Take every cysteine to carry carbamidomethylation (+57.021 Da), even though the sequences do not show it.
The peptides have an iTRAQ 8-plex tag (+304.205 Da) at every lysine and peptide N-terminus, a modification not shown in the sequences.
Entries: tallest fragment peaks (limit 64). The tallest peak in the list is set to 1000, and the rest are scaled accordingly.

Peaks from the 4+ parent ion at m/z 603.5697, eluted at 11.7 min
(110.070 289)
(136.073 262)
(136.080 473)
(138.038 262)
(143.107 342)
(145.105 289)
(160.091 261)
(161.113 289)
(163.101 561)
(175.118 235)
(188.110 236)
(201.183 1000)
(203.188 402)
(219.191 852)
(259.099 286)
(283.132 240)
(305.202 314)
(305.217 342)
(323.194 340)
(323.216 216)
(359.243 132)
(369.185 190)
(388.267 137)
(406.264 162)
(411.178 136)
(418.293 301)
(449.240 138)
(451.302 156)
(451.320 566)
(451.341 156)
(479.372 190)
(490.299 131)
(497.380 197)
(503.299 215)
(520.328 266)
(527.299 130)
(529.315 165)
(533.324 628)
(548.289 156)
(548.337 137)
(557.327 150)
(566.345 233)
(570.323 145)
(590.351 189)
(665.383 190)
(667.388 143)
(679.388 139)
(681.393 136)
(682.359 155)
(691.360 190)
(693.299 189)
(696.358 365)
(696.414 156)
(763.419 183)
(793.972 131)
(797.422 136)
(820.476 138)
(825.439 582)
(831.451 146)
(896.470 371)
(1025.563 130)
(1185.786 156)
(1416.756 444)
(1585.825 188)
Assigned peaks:
451.32	y1 +K
566.35	y2 +D
665.38	y6^2
1416.76	y7 +S
418.29	b1 +I
533.32	b2 +D
825.44	b4 +YE
896.47	b5 +A
548.34	y2-H2O
Ranked matches:
1) IDYEAVSTDKDDK (99%)
Precursor mass error: -20.7 ppm; Explained intensity: 21%; Bonds covered: 8 of 12; Observed mass: 2410.250 Da

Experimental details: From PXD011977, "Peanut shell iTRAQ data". Material from Arachis hypogaea was analysed. Sample details: run type: fraction series; material: shell; extract: high-pH reversed-phase peptide fraction; itraq channels: mixed treatment conditions. Proteins were cut into peptides with trypsin. Recorded on TripleTOF 5600.